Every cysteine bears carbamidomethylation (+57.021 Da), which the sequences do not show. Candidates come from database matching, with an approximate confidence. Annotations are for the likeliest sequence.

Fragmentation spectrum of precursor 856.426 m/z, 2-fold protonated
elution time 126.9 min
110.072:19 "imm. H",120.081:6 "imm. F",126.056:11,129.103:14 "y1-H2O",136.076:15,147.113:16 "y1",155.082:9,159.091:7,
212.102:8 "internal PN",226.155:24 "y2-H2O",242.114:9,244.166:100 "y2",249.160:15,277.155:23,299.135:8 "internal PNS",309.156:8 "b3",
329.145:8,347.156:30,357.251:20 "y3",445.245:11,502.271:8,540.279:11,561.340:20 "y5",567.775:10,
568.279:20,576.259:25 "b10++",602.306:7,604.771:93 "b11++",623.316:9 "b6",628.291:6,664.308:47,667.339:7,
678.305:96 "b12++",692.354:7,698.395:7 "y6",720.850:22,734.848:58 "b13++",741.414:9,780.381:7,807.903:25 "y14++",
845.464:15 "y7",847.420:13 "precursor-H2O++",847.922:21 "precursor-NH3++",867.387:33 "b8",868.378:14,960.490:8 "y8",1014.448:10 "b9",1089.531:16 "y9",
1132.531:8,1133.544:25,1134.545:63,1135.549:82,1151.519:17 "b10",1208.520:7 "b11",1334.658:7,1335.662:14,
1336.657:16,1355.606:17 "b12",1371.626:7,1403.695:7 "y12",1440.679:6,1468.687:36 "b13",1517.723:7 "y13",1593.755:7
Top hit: PPNSNIEDFHGFLPK, near certain, 99%
Formula: C79H114N20O23
Monoisotopic mass: 1710.8366 Da
Intensity explained: 58%
Termini: one end was not made by the enzyme
Order not fixed by the main ion series: S4-I6

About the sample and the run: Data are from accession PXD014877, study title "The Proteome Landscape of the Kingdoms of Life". Experimental condition: organism: Gallus gallus; fraction: high-pH fraction 7. Cleavage enzyme: trypsin. The fragmentation method was HCD, and the measurements were made on Q Exactive.